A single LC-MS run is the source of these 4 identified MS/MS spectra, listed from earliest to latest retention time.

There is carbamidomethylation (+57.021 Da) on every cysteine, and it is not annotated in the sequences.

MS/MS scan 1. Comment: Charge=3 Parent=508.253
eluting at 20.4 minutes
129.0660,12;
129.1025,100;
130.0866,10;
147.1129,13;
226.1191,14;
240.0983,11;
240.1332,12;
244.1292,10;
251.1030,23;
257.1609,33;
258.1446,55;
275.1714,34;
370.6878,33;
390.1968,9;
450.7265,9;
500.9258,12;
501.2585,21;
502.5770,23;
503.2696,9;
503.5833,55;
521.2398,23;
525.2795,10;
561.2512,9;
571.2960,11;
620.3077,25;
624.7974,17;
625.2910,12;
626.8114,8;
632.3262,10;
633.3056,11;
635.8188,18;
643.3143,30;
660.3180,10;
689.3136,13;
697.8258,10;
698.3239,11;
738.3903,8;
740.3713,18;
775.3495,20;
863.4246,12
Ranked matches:
1) KESESVDKVMDQK 99%
Elemental formula: C62H107N17O25S
Theoretical neutral mass: 1521.7345 Da
Stretches of unproven order: S3-S5
Fragment assignments:
147.1129 y1+
275.1714 y2+
390.1968 y3+
521.2398 y4+
620.3077 y5+
863.4246 y7+
633.3056 y11++
697.8258 y12++
258.1446 b2+
561.2512 b5+
660.3180 b6+
775.3495 b7+
624.7974 b11++
129.1025 y1-H2O+
130.0866 y1-NH3+
257.1609 y2-H2O+
689.3136 y12-NH3++
240.1332 b2-H2O+
632.3262 a6+
502.5770 p-NH3+++
698.3239 y12++ isotope

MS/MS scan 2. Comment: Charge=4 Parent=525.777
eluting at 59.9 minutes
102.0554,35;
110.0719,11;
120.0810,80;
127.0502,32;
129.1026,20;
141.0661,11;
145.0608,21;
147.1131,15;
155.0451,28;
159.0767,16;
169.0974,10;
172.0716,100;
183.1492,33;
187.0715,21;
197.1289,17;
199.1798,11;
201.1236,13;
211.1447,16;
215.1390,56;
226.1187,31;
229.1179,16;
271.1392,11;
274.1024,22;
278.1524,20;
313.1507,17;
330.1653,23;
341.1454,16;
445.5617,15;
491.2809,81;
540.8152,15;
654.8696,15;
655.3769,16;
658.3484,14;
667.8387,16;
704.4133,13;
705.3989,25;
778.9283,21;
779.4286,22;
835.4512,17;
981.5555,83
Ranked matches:
1) GNVSGEFTDLVPEKHIVMK 99%
Elemental formula: C93H150N24O29S
Theoretical neutral mass: 2099.0721 Da
Stretches of unproven order: G1-N2, S4-E6, D9-L10, P12-V17
Fragment assignments:
147.1131 y1+
278.1524 y2+
981.5555 y8+
491.2809 y8++
540.8152 y9++
654.8696 y11++
705.3989 y12++
778.9283 y13++
172.0716 b2+
271.1392 b3+
129.1026 y1-H2O+
155.0451 b2-NH3+
341.1454 b4-NH3+
127.0502 internal SG-H2O
145.0608 internal SG
159.0767 internal GE-CO
187.0715 internal GE
197.1289 internal VP
201.1236 internal DL-CO
229.1179 internal DL
274.1024 internal SGE
330.1653 internal TDL
704.4133 internal PEKHIV
102.0554 imm E
110.0719 imm H
120.0810 imm F
655.3769 y11++ isotope
779.4286 y13++ isotope

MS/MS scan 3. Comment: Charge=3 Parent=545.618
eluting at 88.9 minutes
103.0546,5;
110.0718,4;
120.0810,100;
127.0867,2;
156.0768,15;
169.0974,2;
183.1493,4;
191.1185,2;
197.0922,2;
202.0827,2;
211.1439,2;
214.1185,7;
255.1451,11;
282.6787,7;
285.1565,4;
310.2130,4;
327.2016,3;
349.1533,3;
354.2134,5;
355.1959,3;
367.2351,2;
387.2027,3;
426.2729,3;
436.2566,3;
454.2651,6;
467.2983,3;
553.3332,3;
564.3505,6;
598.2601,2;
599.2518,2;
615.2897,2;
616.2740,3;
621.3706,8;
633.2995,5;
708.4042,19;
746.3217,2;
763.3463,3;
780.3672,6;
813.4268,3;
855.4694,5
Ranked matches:
1) VNAFSNFFSGPIVVH 99%
Elemental formula: C78H111N19O20
Theoretical neutral mass: 1633.8253 Da
Stretches of unproven order: V1-N2, F4-N6
Fragment assignments:
156.0768 y1+
255.1451 y2+
354.2134 y3+
467.2983 y4+
564.3505 y5+
282.6787 y5++
621.3706 y6+
708.4042 y7+
855.4694 y8+
214.1185 b2+
285.1565 b3+
633.2995 b6+
780.3672 b7+
197.0922 b2-NH3+
615.2897 b6-H2O+
616.2740 b6-NH3+
763.3463 b7-NH3+
183.1493 internal PI-CO
202.0827 internal SN
211.1439 internal PI
310.2130 internal PIV
349.1533 internal FSN
355.1959 internal SGPI
367.2351 internal GPIV
110.0718 imm H
120.0810 imm F

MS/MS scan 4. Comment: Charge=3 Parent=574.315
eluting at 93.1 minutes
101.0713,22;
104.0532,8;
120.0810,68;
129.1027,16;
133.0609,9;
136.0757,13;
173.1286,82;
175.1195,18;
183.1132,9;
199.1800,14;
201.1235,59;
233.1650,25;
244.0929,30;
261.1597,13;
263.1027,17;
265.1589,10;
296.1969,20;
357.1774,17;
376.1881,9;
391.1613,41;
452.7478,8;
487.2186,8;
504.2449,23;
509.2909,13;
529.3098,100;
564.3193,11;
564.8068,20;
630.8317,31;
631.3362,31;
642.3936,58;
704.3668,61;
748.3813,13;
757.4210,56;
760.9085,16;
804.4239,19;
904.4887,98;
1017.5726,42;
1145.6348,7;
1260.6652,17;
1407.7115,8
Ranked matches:
1) LSIFDQLFDIPKER 99%
Elemental formula: C80H125N19O23
Theoretical neutral mass: 1719.9196 Da
Stretches of unproven order: I3-F4, P11-E13
Fragment assignments:
175.1195 y1+
529.3098 y4+
265.1589 y4++
642.3936 y5+
757.4210 y6+
904.4887 y7+
452.7478 y7++
1017.5726 y8+
509.2909 y8++
1145.6348 y9+
1260.6652 y10+
630.8317 y10++
760.9085 y12++
804.4239 y13++
201.1235 b2+
704.3668 b6+
564.3193 y9-H2O++
564.8068 y9-NH3++
183.1132 b2-H2O+
296.1969 b3-H2O+
173.1286 a2+
233.1650 internal IF-CO
244.0929 internal DQ
261.1597 internal IF
263.1027 internal FD
357.1774 internal DQL
376.1881 internal IFD
391.1613 internal FDQ
504.2449 internal IFDQ
101.0713 imm Q
120.0810 imm F
631.3362 y10++ isotope

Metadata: The sample was prepared from Homo sapiens. The sample: extract: whole proteome; method: triplex SILAC (light/medium/heavy), basic reversed-phase fractionation, Q Exactive; silac mix: light DMSO, medium lenalidomide 1 uM, heavy lenalidomide 10 uM; fraction: 07. Spectra were acquired by HCD fragmentation.